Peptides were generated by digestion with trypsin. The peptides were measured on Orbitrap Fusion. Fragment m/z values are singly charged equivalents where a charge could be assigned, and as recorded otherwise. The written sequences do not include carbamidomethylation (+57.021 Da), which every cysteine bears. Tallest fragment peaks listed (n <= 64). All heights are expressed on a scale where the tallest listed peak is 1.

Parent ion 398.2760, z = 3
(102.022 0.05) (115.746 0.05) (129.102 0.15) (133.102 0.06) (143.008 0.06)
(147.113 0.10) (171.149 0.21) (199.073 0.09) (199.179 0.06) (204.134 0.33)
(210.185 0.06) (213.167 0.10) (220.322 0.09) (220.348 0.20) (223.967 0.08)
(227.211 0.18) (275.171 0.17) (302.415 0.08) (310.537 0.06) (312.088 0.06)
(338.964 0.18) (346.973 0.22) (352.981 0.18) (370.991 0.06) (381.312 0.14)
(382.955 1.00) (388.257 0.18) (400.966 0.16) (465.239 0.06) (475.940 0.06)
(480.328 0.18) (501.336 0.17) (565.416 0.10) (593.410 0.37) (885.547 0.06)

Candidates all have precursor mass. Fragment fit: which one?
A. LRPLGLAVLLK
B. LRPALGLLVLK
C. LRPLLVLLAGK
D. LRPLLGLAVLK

Select C (LRPLLVLLAGK). Matches (b and y ions) = 2 for A, 1 for B, 7 for C and 3 for D.

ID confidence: confident
Peaks accounted for: 147.113 y1; 204.134 y2; 275.171 y3; 388.257 y4; 501.336 y5; 480.328 b4; 593.410 b5; 129.102 y1-H2O; 565.416 a5